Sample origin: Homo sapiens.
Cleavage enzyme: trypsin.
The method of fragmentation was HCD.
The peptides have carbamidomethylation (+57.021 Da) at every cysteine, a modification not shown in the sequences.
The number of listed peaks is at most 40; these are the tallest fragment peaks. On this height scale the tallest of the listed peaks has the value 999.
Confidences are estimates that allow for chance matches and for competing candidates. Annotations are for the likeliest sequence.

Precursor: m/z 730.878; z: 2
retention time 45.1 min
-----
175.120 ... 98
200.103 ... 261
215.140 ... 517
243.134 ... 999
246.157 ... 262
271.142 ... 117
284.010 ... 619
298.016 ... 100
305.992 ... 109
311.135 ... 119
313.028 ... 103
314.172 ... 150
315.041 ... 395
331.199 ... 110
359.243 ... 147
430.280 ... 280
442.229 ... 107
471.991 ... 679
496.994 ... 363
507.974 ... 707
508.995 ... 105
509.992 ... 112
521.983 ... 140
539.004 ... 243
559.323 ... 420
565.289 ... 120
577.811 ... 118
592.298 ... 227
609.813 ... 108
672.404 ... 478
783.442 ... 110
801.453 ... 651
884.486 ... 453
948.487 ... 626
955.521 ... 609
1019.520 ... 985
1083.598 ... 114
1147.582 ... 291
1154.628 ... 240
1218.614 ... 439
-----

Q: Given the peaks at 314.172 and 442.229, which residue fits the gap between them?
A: With a residue mass of 128.059, glutamine (Q) matches the gap of 128.057.

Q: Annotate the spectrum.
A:
175.120 y1
200.103 AQ internal
215.140 a2
243.134 b2
246.157 y2
271.142 AQA internal
314.172 b3
359.243 y3
430.280 y4
442.229 b4
559.323 y5
565.289 y10-H2O 2+
577.811 y11-CH4SO 2+
609.813 y11 2+
672.404 y6
783.442 y7-H2O
801.453 y7
884.486 y8-CH4SO
948.487 y8
955.521 y9-CH4SO
1019.520 y9
1147.582 y10
1154.628 y11-CH4SO
1218.614 y11

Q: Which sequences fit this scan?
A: LEAQAM(+15.99)ELEALAR
Estimated confidence: secure

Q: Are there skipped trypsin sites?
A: No missed sites.

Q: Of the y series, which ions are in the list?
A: y1, y2, y3, y4, y5, y6, y7, y8, y9, y10 and y11.

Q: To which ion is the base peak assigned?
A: At m/z 243.134: b2, corresponding to the first 2 residues (LE), charge 1+.